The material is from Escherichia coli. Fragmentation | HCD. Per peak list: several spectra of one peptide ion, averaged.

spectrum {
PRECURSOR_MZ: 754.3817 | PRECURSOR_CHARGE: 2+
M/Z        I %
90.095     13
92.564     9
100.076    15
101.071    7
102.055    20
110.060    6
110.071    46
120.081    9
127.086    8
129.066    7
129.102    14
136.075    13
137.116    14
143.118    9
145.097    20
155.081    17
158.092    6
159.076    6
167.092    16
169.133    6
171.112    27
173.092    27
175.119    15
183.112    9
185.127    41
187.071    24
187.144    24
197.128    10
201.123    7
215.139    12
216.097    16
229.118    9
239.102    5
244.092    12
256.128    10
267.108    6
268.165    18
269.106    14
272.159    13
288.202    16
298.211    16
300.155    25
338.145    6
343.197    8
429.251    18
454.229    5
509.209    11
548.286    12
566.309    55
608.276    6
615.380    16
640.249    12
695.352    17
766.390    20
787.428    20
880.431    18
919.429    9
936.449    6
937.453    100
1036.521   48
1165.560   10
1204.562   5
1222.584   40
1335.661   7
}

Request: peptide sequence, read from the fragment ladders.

The precursor is at m/z 754.3817, its charge is 2+, and its neutral mass is 1506.749 Da.

y ions: C-terminus first, starting mass water plus a proton (19.018):
y1 185.127: +166.109 = R(+10.01)
y2 298.211: +113.084 = L/I
y3 429.251: +131.040 = M
y4 566.309: +137.058 = H
y5 695.352: +129.043 = E
y6 766.390: +71.038 = A
y7 880.431: +114.041 = N
y8 937.453: +57.022 = G
y9 1036.521: +99.068 = V
y10 1165.560: +129.039 = E
y11 1222.584: +57.024 = G
y12 1335.661: +113.077 = L/I
MH+ minus the last y ion: 172.10 = a gap consistent with A + T

b ladder as read from the N-terminus, with a proton (1.007) as the base:
b2 173.092: +172.085 = a gap consistent with A + T
b4 343.197: +170.105 = a gap consistent with A + V, or G + L/I

Result: (172.085 Da)LGEVGNAEHMLR[Label:13C(6)15N(4)], incomplete where a mass is shown. I and L are not distinguished.

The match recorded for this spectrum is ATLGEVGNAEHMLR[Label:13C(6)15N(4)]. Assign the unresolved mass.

- AT: calculated 172.085, observed 172.085
Calculated mass 1506.749 Da; observed 1506.749 Da.

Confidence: confident
Fragment annotation: {"y(1) +R[Label:13C(6)15N(4)]": 185.127, "y(2) +L": 298.211, "y(3) +M": 429.251, "y(4) +H": 566.309, "y(5) +E": 695.352, "y(6) +A": 766.390, "y(7) +N": 880.431, "y(8) +G": 937.453, "y(9) +V": 1036.521, "y(10) +E": 1165.560, "y(11) +G": 1222.584, "y(12) +L": 1335.661, "b(2) +AT": 173.092, "b(4) +LG": 343.197, "b(2)-H2O": 155.081, "b(3)-H2O": 268.165, "b(5)-H2O": 454.229, "a(2)": 145.097, "internal-LG-CO": 143.118, "internal-GE-CO": 159.076, "internal-LG": 171.112, "internal-GE": 187.071, "internal-TL-CO": 187.144, "internal-TL-H2O": 197.128, "internal-EV-CO": 201.123, "internal-TL": 215.139, "internal-EV": 229.118, "internal-EH": 267.108, "internal-HM": 269.106, "internal-TLG": 272.159, "internal-LGE": 300.155, "internal-AEH": 338.145, "Imm-E": 102.055, "Imm-H": 110.071}